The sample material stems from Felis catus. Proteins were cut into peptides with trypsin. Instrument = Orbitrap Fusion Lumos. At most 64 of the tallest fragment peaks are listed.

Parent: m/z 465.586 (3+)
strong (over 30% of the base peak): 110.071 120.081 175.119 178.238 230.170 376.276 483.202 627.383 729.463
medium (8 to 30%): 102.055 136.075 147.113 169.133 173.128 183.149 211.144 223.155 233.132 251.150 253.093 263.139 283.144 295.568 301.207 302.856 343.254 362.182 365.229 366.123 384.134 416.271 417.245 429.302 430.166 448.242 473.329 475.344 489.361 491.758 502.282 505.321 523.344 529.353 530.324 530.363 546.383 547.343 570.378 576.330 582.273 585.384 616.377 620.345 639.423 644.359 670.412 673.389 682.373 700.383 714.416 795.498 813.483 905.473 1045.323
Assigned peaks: 175.119 -> y1 +R; 417.245 -> y3 +LE; 627.383 -> y5 +PI; 714.416 -> y6 +S; 813.483 -> y7 +V; 253.093 -> b2 +HD; 384.134 -> b3 +M; 483.202 -> b4 +V; 582.273 -> b5 +V; 620.345 -> y11-H2O²⁺; 366.123 -> b3-H2O; 102.055 -> imm E; 110.071 -> imm H
Call: HDMVVVSPILER
Posterior probability: 99%
Other contenders: nothing close
Chemical formula: C61H103N17O18S; Calculated monoisotopic mass: 1393.7388 Da; Explained intensity: 25%; Bonds covered: 8 of 11; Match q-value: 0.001; Protein: CN hydrolase domain-containing protein (UPB1, A0ABI8A9B9); Residues: 158-169; Observed mass: 1393.736 Da; Order not shown by the fragments: H1-D2, P8-I9, L10-E11